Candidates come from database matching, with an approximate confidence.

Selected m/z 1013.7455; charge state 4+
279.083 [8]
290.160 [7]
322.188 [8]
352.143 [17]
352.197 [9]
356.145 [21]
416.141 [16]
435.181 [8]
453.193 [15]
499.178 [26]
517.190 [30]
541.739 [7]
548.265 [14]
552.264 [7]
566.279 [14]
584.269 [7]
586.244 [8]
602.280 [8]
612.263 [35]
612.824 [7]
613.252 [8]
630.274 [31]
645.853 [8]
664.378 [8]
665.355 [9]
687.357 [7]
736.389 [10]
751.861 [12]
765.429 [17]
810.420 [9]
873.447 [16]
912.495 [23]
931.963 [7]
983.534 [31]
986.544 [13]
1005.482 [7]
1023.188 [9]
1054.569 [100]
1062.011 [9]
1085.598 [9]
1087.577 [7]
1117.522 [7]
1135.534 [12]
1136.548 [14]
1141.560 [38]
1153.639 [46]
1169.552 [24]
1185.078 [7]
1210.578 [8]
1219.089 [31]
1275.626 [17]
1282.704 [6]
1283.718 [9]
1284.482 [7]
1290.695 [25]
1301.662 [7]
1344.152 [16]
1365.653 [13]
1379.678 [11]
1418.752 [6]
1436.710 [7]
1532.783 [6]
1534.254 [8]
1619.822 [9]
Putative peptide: M[Oxidation]MHTIPEEPVLAHIVSQMENESNQHVAAFTYNVLR (favoured); else MM[Oxidation]HTIPEEPVLAHIVSQMENESNQHVAAFTYNVLR (outside chance)
Precursor neutral mass: 4050.953 Da
Fragment matches (first sequence):
* 279.083 = b2
* 322.188 = internal LAH
* 352.143 = b3-CH4SO
* 352.197 = internal HTI
* 356.145 = internal PEE
* 416.141 = b3
* 453.193 = b4-CH4SO
* 499.178 = b4-H2O
* 517.190 = b4
* 541.739 = b9++
* 552.264 = internal PEEPV
* 566.279 = b5-CH4SO
* 602.280 = a5
* 612.263 = b5-H2O
* 630.274 = b5
* 645.853 = y11++
* 664.378 = y5
* 665.355 = internal PEEPVL
* 751.861 = b13++
* 765.429 = y6
* 810.420 = y14++
* 912.495 = y7
* 931.963 = y16++
* 983.534 = y8
* 1023.188 = y27+++
* 1054.569 = y9
* 1062.011 = y18++
* 1117.522 = y19-NH3++
* 1141.560 = y30+++
* 1153.639 = y10
* 1169.552 = y20++
* 1210.578 = y21-NH3++
* 1219.089 = y21++
* 1275.626 = y22++
* 1290.695 = y11
* 1301.662 = b12-CH4SO
* 1344.152 = y23++
* 1365.653 = b12
* 1379.678 = y24++
* 1418.752 = y12
* 1532.783 = y13
* 1619.822 = y14

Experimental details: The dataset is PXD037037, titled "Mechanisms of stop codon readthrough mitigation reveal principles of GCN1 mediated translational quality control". Species in the dataset: Caenorhabditis elegans and Homo sapiens. Cleavage enzyme: trypsin. Tandem mass spectra were obtained on Q Exactive HF by means of HCD fragmentation.